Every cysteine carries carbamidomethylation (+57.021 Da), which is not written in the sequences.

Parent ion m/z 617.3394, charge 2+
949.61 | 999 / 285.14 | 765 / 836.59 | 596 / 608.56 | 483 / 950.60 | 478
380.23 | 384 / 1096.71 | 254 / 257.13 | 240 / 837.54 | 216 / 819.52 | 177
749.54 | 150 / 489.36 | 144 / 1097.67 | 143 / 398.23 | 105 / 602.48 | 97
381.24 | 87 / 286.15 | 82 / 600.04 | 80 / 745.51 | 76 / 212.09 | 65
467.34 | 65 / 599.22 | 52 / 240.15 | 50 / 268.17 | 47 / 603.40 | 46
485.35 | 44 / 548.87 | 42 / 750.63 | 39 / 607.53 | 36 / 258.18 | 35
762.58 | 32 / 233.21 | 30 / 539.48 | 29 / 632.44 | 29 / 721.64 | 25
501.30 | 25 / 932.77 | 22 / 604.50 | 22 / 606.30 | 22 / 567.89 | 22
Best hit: HFLSFLSNIR
Conf.: high
Not ruled out: -
Modified residues: none
Chemical formula: C58H88N16O14
Matched intensity: 90%
Source protein: Uncharacterized protein (Tb11.02.3180, Q385L8)
Protein positions: 137-146
Neutral mass: 1232.664 Da
Residues whose order the peaks leave open: S7-R10
Ion assignments: 257.13 is a2; 268.17 is b2-NH3; 285.14 is b2; 380.23 is b3-H2O; 381.24 is b3-H2O M+1; 398.23 is b3; 467.34 is b4-H2O; 485.35 is b4; 489.36 is y4; 548.87 is y9++; 602.48 is y5; 603.40 is y5 M+1; 608.56 is parent-H2O++; 632.44 is b5; 745.51 is b6; 749.54 is y6; 750.63 is y6 M+1; 819.52 is y7-NH3; 836.59 is y7; 837.54 is y7 M+1; 949.61 is y8; 950.60 is y8 M+1; 1096.71 is y9; 1097.67 is y9 M+1

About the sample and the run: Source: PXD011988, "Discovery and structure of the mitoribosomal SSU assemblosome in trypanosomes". Derived from Trypanosoma brucei brucei TREU927. The sample: strain: TREU927; material: affinity-purified mitoribosomal small subunit assembly intermediate. Cleaved with trypsin. Data acquired on LTQ Orbitrap Elite. Low-resolution MS/MS; allow 0.5 m/z on fragment masses.